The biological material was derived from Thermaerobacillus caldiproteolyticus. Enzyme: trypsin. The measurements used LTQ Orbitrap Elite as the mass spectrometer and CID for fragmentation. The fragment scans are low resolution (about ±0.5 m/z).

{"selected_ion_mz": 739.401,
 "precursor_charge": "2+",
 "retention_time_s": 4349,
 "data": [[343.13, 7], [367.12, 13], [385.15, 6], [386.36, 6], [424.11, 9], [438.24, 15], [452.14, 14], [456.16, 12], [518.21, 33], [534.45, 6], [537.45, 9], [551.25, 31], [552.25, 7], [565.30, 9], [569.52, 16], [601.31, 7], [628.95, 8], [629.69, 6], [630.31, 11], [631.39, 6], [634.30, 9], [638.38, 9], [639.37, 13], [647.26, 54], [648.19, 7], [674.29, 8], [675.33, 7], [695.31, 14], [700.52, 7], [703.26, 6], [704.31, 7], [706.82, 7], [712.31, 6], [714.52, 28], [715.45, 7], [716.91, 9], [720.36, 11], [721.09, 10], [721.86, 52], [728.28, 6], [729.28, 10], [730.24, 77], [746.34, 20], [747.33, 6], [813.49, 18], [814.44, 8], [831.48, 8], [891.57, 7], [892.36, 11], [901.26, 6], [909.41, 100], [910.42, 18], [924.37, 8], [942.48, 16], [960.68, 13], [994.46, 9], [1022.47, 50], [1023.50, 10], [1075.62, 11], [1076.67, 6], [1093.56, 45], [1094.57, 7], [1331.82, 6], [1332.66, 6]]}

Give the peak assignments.
518.21 y(4)
647.26 y(5) +E
746.34 y(6) +V
909.41 y(7) +Y
1022.47 y(8) +I
1093.56 y(9) +A
456.16 b(5)
831.48 b(8) +IYV
1075.62 b(10) +ED
1331.82 b(12) +QQ
630.31 y(5)-17
728.28 y(6)-18
729.28 y(6)-17
892.36 y(7)-17
638.38 y(11)-18^2
367.12 b(4)-18
438.24 b(5)-18
551.25 b(6)-18
813.49 b(8)-18
942.48 b(9)-18
730.24 precursor-18^2
552.25 b(6)-18 isotope
631.39 y(5)-17 isotope
648.19 y(5) isotope
747.33 y(6) isotope
814.44 b(8)-18 isotope
910.42 y(7) isotope
1023.50 y(8) isotope
1076.67 b(10) isotope
1094.57 y(9) isotope
1332.66 b(12) isotope

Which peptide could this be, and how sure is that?
IATVAIYVEDQQK (99%)

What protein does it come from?
Putative enzyme related to lactoylglutathione lyase (HNR31_001503, A0A7V9Z628), residues 5 to 17.

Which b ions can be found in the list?
b5, b8, b10 and b12.

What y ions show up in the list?
y4, y5, y6, y7, y8 and y9.

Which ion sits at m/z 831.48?
The ion observed at m/z 831.48 is b(8). It represents the first 8 residues (IATVAIYV), charge 1+.